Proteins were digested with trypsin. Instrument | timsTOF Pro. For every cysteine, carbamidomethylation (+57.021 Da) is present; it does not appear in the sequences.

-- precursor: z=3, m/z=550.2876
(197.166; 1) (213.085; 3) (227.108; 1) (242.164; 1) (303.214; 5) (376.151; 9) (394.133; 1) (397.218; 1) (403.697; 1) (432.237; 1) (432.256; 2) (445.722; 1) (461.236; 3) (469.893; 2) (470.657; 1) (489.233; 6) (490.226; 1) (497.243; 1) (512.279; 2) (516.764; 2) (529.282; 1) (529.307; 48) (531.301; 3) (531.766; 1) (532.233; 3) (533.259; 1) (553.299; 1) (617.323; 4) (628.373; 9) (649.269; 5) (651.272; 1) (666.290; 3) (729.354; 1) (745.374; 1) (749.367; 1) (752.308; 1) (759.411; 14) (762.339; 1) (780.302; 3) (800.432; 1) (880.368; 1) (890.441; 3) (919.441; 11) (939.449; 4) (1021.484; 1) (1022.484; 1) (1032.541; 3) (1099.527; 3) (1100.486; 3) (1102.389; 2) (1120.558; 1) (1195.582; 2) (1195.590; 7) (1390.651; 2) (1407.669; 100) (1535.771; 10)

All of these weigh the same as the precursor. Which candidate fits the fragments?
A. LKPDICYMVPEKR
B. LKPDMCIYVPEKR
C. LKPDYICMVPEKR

Selected: C, LKPDYICMVPEKR. Totals of matched b and y ions: 12 for A, 9 for B and 16 for C.

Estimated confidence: firm, 99%
Annotated peaks:
internal PD 213.085
y2 303.214
internal PDY 376.151
y3 432.256
b7^2 445.722
y11^3 469.893
internal PDYI 489.233
y4-NH3 512.279
y8^2 516.764
y4 529.307
b5 617.323
y5 628.373
b12-NH3^2 729.354
y6 759.411
internal PDYICM 780.302
b7 890.441
y7 919.441
b8 1021.484
b8 13C 1022.484
y8 1032.541
b9 1120.558
y9 1195.590
y11-NH3 1390.651
y11 1407.669
y12 1535.771